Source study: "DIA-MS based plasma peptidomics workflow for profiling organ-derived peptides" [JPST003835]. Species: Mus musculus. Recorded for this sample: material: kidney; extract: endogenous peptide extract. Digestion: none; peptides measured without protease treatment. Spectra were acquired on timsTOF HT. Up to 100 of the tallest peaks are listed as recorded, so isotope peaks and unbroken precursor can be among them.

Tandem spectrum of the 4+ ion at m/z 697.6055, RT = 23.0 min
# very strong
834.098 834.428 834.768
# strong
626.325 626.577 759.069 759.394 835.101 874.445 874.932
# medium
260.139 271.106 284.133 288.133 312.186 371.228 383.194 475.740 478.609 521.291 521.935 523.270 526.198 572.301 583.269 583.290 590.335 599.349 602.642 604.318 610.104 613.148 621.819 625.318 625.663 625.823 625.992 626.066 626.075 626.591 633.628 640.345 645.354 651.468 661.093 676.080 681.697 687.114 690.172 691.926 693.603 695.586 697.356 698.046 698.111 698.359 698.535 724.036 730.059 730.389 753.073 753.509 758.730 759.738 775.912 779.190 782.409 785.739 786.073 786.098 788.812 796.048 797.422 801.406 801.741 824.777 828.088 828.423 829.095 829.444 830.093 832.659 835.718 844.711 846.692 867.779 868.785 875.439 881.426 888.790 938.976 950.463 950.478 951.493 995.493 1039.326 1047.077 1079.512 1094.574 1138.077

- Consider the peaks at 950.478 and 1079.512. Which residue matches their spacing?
  Between the peaks lies a gap of 129.034, matching glutamate (E), for which the residue mass is 129.043.

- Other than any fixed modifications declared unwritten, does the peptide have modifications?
  No, none.

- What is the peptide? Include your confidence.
  WTPESPTIKPSPTASKEYFEKVHQ, probability 99%

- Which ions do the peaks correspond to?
  260.139 (a2) | 284.133 (y2) | 288.133 (b2) | 383.194 (int. PSPT) | 475.740 (y7++) | 521.935 (y13+++) | 583.290 (y15+++) | 604.318 (y9++) | 625.318 (int. PESPTI) | 625.823 (y22++++) | 626.075 (y22++++ isotope) | 640.345 (y5) | 758.730 (y20+++) | 759.069 (y20+++ isotope) | 782.409 (y13++) | 801.741 (y21+++) | 834.098 (y22+++) | 834.428 (y22+++ isotope) | 834.768 (y22+++ 2nd isotope) | 835.101 (y22+++ 3rd isotope) | 867.779 (y23+++) | 874.445 (y15++) | 950.478 (y7) | 1079.512 (y8)